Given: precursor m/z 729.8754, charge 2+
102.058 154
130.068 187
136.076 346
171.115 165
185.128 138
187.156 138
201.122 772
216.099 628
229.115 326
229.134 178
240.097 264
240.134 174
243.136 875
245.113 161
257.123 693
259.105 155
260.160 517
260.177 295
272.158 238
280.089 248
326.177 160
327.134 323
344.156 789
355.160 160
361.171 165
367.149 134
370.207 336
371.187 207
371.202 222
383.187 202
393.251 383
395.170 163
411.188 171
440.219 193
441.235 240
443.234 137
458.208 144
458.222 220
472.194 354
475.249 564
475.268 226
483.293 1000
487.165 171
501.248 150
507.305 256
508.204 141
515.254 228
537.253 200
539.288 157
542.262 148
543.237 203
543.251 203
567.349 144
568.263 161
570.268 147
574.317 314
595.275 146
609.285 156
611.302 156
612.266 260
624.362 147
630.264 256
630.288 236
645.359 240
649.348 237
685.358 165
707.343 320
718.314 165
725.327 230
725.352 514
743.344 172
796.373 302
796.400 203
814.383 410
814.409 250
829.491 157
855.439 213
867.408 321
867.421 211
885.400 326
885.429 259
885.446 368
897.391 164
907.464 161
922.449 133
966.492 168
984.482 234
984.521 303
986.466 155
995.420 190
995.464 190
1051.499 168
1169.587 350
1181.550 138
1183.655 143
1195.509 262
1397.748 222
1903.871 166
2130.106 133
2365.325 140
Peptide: DLDQASLAAVSQQL
Match probability: 0.99
Mods: none | Elemental formula: C61H103N17O24 | Error: +0.0 ppm | Intensity explained: 35% | Cleavages seen: 9 of 13 | From protein: Talin-1 (TLN1, Q9Y490) | Location: 1674-1687 | Taxon: Homo sapiens | Order not fixed by the main ion series: D1-L2, D3-Q4, S11-Q12, Q13-L14
Peak assignments: 201.12: a2+, 229.12: b2+, 243.14: y2-NH3+, 260.16: y2+, 272.16: internal ASL, 344.16: internal SQQ, 370.21: y3-H2O+, 371.19: y3-NH3+, 458.22: y4-NH3+, 472.19: b4+, 475.25: y4+, 543.24: b5+, 574.32: y5+, 612.27: b6-H2O+, 630.26: b6+, 645.36: y6+, 725.35: b7-H2O+, 743.34: b7+, 796.37: b8-H2O+, 814.38: b8+, 829.49: y8+, 867.42: b9-H2O+, 885.43: b9+, 966.49: b10-H2O+, 984.48: b10+, 1181.55: b12-H2O+

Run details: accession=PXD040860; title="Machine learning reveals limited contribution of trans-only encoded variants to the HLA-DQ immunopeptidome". The biological source of the sample is Homo sapiens. Sample details: run type: fraction series; strain: IHW09090; material: HLA-homozygous B lymphoblastoid cells; medium: RPMI with 15% fetal bovine serum and sodium pyruvate; extract: HLA-DQ-bound peptides (SPVL3 antibody affinity eluate); fraction: RP-HPLC fraction 23. The workflow contained no protease digestion step. Instrument = TripleTOF 5600.